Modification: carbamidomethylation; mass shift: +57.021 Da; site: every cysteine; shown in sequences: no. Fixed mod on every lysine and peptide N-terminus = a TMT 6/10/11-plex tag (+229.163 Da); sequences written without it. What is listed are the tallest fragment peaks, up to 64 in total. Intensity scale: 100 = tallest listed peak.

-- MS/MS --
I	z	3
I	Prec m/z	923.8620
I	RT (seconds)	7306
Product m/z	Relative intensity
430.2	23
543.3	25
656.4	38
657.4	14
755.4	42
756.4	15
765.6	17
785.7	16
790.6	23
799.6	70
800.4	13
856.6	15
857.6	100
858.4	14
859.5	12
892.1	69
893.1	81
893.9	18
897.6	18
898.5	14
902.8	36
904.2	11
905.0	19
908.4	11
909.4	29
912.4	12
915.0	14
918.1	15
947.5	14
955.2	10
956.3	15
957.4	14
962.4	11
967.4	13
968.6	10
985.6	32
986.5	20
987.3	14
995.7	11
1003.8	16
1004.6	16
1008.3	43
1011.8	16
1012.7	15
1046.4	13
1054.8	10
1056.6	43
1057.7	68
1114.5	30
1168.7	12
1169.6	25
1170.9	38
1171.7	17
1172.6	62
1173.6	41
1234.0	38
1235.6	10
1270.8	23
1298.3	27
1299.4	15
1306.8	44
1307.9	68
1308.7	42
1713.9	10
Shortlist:
- AELLVTEAPSKPITVTVEEQ(deam)R (prob. 80%)
Measured neutral mass: 2768.564 Da
Marked peaks: 430.2 = b2; 543.3 = b3; 656.4 = b4; 657.4 = b4 isotope; 755.4 = b5; 756.4 = b5 isotope; 765.6 = y11^2+; 790.6 = b11-18^2+; 799.6 = b11^2+; 856.6 = b6; 857.6 = y13^2+; 893.1 = y14^2+; 905.0 = b13^2+; 918.1 = precursor-18^3+; 955.2 = b14^2+; 962.4 = y8; 985.6 = b7; 986.5 = b7 isotope; 995.7 = b15-18^2+; 1008.3 = y16^2+; 1056.6 = b8; 1057.7 = y17^2+; 1114.5 = y18^2+; 1169.6 = b18^2+; 1170.9 = y19^2+; 1172.6 = y10; 1173.6 = y10 isotope; 1234.0 = b19^2+; 1235.6 = y20^2+; 1298.3 = b20^2+; 1713.9 = y13

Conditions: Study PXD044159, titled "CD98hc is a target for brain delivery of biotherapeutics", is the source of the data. The biological material was derived from Homo sapiens. Enzymatic digestion was performed using trypsin. For these measurements the instrument was Orbitrap Fusion and fragmentation was done by CID. Fragment tolerance: 0.5 m/z.